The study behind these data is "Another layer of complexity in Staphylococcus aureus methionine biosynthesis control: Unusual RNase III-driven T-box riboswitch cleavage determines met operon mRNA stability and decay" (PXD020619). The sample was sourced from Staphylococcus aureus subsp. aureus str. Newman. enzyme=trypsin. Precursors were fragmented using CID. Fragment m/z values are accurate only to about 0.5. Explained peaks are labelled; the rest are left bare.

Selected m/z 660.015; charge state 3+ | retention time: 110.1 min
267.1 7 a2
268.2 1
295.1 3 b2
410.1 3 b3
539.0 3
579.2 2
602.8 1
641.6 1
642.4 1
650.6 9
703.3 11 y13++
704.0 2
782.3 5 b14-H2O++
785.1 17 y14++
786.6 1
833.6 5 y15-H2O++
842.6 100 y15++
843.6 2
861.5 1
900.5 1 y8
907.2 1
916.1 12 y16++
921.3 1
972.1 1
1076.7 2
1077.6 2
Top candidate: FFDYTFASVGVK(+8)PNELK(+8)
Posterior probability: 99%
Lower-ranked matches: n/a
Mods: a heavy SILAC label on K12 and a heavy SILAC label on K17 | Elemental formula: C82[13C]12H136N16[15N]4O26 | From protein: Coenzyme A disulfide reductase (cdr, A6QFI1) | Taxon: Staphylococcus aureus | Neutral mass: 1977.023 Da | Residues whose order the peaks leave open: T5-V9, G10-K17